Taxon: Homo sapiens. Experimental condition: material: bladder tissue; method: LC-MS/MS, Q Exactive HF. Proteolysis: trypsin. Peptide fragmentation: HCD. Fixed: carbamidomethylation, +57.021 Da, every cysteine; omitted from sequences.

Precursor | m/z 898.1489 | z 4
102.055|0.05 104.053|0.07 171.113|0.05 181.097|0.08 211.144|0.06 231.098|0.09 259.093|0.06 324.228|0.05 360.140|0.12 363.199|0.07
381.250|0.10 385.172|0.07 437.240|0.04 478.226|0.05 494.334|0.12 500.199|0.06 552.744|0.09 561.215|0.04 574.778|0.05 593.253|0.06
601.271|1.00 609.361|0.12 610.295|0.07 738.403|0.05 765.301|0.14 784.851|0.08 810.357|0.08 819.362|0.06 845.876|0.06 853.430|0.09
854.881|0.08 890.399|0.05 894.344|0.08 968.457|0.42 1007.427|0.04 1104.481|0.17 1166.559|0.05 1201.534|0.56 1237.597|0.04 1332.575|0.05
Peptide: (ac)-LGLGIDEDDPTADDTSAAVTEEMPPLEGDDDTSR (probable)
PTMs: acetylation on the N-terminus
Molecular formula: C146H229N37O66S
Precursor error: +6.8 ppm
Matched intensity: 64%
Bonds covered: 9 of 33
Precursor neutral mass: 3588.566 Da
Stretches of unproven order: L1-E22, G28-D29, T32-R34
Explained peaks:
mz,ion
601.271,y11 2+
1201.534,y11
1104.481,y10
765.301,y7
360.140,int. TEE
231.098,int. TE
552.744,y10 2+
894.344,y8
363.199,y3
385.172,int. DPTA
104.053,Imm-M
500.199,int. PTADD
211.144,int. PL
259.093,int. EE
593.253,y5
1332.575,y12
171.113,int. GL
478.226,y4
102.055,Imm-E
437.240,int. PPLE
1007.427,y9